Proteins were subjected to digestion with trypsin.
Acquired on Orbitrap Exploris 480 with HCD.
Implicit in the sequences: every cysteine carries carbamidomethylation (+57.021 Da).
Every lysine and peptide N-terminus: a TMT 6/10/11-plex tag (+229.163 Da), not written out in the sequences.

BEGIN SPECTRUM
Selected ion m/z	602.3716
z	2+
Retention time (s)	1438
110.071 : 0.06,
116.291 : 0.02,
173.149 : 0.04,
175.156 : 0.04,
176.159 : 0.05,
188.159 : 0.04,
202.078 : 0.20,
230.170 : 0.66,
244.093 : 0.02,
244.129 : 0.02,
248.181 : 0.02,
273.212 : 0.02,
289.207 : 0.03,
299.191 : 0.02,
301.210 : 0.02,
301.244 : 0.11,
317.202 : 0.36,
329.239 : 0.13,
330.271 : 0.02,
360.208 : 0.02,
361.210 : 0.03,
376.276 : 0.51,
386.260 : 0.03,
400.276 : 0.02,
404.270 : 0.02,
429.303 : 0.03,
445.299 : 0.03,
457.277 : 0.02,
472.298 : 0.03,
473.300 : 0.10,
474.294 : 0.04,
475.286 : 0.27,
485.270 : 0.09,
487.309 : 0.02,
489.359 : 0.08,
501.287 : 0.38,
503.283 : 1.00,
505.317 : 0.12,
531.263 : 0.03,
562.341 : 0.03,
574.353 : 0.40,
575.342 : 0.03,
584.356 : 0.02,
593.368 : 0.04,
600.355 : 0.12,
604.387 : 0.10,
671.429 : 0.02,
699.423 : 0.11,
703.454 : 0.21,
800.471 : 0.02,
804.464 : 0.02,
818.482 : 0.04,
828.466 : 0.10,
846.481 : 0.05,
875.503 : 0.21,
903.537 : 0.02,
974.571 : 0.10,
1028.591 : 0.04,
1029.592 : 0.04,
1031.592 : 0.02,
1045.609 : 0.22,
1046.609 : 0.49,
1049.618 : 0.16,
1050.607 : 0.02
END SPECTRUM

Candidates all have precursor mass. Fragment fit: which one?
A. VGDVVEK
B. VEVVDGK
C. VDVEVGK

A, which is VGDVVEK. Count of matched b and y ions: 12 for A, 4 for B and 4 for C.

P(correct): 98%
Explained peaks: intact tag = 230.170, a1 = 301.244, b1 = 329.239, y1 = 376.276, b2 = 386.260, y2-H2O = 487.309, b3 = 501.287, y2 = 505.317, parent-H2O^2 = 593.368, b4 = 600.355, y3 = 604.387, a5 = 671.429, b5 = 699.423, y4 = 703.454, y5-H2O = 800.471, y5 = 818.482, b6 = 828.466, y6 = 875.503